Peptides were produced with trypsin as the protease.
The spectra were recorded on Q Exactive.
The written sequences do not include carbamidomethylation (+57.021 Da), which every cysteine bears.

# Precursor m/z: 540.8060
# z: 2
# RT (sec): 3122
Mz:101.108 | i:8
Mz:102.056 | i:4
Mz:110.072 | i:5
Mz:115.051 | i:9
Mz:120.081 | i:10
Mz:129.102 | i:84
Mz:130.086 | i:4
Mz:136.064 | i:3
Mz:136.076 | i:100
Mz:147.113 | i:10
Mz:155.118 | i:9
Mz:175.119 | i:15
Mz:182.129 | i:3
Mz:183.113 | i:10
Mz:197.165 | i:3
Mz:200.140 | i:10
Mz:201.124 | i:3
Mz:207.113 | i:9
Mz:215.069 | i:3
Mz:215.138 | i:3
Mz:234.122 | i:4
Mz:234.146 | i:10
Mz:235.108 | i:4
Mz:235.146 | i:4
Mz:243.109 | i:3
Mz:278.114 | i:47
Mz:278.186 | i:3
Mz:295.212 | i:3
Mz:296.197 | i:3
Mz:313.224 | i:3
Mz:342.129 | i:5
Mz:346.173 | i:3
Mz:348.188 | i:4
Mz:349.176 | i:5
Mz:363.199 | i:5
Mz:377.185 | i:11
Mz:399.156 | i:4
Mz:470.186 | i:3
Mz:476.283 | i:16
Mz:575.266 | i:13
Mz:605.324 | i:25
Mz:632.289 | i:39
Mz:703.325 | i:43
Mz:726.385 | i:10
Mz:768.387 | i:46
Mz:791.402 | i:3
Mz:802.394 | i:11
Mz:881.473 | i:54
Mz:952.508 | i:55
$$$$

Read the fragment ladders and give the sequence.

For precursor m/z 540.8060 and charge 2+: neutral mass 1079.597 Da.

From the C-terminus, the y series, with water plus one proton (19.018) as its origin:
y1 175.119: +156.101 = R
y3 363.199: +188.080 = a gap that fits G + M, or S + T (order open)
y? 768.387: +405.188 = an unresolved gap
y? 881.473: +113.086 = L/I
y? 952.508: +71.035 = A
Last y ion to whole peptide (MH+): 128.10 = K

b series, read from the N-terminus, beginning at a proton (1.007):
b2 200.140: +199.133 = a gap that fits A + K (order open)
b3 313.224: +113.084 = L/I
b4 476.283: +163.059 = Y
b5 605.324: +129.041 = E

b 605.324 plus y 363.199 differs from the neutral mass plus two protons by 113.09 = L/I

Sequence with mass gaps: KALYEL[gap 188.080]R. Leu and Ile weigh the same, so both are written L.

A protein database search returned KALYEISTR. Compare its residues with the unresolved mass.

188.080 Da is ST, whose residues add up to 188.080.
Calculated mass 1079.598 Da; observed 1079.597 Da.

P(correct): 0.99
Annotated peaks: 101.11 is a(1); 102.06 is immonium E; 136.08 is immonium Y; 175.12 is y(1); 182.13 is b(2)-H2O; 183.11 is b(2)-NH3; 200.14 is b(2); 201.12 is int. IS; 295.21 is b(3)-H2O; 296.20 is b(3)-NH3; 313.22 is b(3); 346.17 is y(3)-NH3; 363.20 is y(3); 476.28 is b(4); 605.32 is b(5); 768.39 is y(6); 881.47 is y(7); 952.51 is y(8)